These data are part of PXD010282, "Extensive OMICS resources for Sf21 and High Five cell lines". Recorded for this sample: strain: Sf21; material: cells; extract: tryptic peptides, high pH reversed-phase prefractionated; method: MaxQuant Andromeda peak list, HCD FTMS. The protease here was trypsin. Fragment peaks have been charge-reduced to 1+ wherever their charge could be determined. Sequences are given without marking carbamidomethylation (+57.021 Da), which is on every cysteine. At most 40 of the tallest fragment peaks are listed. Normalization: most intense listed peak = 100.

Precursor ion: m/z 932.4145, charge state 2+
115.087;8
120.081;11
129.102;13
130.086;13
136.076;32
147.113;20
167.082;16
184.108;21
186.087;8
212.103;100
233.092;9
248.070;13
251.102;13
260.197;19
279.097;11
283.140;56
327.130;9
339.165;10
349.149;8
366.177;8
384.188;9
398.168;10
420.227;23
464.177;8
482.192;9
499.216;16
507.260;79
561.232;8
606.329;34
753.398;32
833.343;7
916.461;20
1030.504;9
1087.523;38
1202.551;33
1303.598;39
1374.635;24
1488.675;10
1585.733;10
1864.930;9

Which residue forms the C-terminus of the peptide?
Lysine (K).

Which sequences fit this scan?
* YDPNATDGNYFVSCIK | confident

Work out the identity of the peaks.
147.11,y1
260.20,y2
420.23,y3
507.26,y4
606.33,y5
753.40,y6
916.46,y7
1030.50,y8
1087.52,y9
1202.55,y10
1303.60,y11
1374.64,y12
1488.68,y13
1585.73,y14
279.10,b2
561.23,b5
129.10,y1-H2O
130.09,y1-NH3
251.10,a2
184.11,internal PN-CO
186.09,internal NA
212.10,internal PN
248.07,internal SC
283.14,internal PNA
327.13,internal DPN
384.19,internal PNAT
398.17,internal DPNA
499.22,internal PNATD
120.08,immonium F
136.08,immonium Y

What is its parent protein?
tRNA-dihydrouridine(20a/20b) synthase [NAD(P)+] (LOC118282216, A0A9R0DLG5, Spodoptera frugiperda), residues 359 to 374 (other genes whose proteins hold it: 1).